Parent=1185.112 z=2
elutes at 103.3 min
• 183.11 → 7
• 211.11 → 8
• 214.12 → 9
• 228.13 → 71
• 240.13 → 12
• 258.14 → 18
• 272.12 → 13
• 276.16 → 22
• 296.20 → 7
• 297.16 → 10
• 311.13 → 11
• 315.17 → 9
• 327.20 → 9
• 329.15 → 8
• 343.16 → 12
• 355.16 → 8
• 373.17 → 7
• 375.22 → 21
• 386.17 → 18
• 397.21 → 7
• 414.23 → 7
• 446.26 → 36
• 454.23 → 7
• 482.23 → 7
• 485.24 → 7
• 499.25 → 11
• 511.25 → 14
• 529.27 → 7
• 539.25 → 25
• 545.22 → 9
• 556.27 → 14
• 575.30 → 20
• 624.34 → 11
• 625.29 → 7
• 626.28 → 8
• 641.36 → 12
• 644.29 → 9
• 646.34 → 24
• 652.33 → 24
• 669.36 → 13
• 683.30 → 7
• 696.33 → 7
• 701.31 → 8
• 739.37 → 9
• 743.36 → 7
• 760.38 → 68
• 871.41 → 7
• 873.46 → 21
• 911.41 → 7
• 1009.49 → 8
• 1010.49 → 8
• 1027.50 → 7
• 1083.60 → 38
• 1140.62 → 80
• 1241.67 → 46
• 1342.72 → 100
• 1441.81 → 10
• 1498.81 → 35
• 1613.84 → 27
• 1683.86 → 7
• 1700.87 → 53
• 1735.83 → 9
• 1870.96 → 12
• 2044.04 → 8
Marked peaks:
276.16  y2 +EK
375.22  y3 +V
446.26  y4 +A
575.30  y5 +E
646.34  y6 +A
760.38  y7 +N
873.46  y8 +I
1083.60  y10 +PL
1140.62  y11 +G
1241.67  y12 +T
1342.72  y13 +T
1498.81  y15 +GV
1613.84  y16 +D
1700.87  y17 +S
1870.96  y19 +GL
228.13  b2 +LN
327.20  b3 +V
499.25  b5 +GD
556.27  b6 +G
669.36  b7 +L
871.41  b9 +SD
1027.50  b11 +GV
258.14  y2-H2O
743.36  y7-NH3
211.11  b2-NH3
482.23  b5-NH3
539.25  b6-NH3
652.33  b7-NH3
739.37  b8-NH3
911.41  b10-NH3
1009.49  b11-H2O
641.36  a7
214.12  NV internal
272.12  VGD internal
329.15  VGDG internal
343.16  GDGL internal
373.17  DGLS internal
386.17  NVGD internal
1010.49  b11-H2O isotope
Plausible peptides:
- LNVGDGLSDGVTTGPLINAEAVEK: 99%
Formula: C101H169N27O38; Backbone bonds with an ion: 18 of 23; Species: Ruegeria pomeroyi; Measured neutral mass: 2368.209 Da; Order not fixed by the main ion series: L1-N2, G4-D5, G10-V11, P15-L16, E23-K24

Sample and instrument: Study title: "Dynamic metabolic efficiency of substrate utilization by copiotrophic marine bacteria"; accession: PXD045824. Species listed for the study: Alteromonas macleodii and Ruegeria pomeroyi DSS-3. Recorded for this sample: strain: DSS-3; material: cells; medium: glucose + acetate. The peptides come from proteins digested with trypsin. Instrument | Orbitrap Fusion.